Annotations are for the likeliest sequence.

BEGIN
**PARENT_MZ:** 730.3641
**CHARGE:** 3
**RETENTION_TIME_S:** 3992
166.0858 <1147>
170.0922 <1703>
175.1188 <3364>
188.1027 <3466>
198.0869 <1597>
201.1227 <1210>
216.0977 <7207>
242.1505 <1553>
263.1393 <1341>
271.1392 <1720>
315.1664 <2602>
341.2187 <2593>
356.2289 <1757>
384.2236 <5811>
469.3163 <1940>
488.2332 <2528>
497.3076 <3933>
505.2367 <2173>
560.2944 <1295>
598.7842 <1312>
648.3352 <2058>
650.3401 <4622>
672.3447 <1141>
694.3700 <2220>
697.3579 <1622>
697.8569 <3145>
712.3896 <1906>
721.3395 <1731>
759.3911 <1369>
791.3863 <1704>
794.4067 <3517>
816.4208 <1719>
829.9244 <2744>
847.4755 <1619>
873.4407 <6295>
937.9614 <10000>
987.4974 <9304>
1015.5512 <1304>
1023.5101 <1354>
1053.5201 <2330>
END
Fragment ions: 175.1188 [y1] | 694.3700 [y13^2+] | 794.4067 [y15^2+] | 829.9244 [y16^2+] | 873.4407 [y17^2+] | 937.9614 [y18^2+] | 987.4974 [y19^2+] | 216.0977 [b2] | 315.1664 [b3] | 816.4208 [y8-NH3] | 650.3401 [y12-NH3^2+] | 198.0869 [b2-H2O] | 188.1027 [a2] | 384.2236 [int. SAKP]
Shortlist:
* [Carbamidomethyl]-SAVESAAEAETRPSTSAKPSR (30%)
Observed mass: 2188.070 Da

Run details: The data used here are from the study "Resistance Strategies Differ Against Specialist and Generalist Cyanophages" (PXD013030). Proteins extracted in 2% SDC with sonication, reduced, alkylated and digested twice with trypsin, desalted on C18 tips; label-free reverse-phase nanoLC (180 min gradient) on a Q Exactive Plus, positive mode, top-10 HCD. Conditions of this sample: organism: Synechococcus; treatment: cyanophage infection. Protein cleavage by trypsin. The spectra were recorded with HCD fragmentation.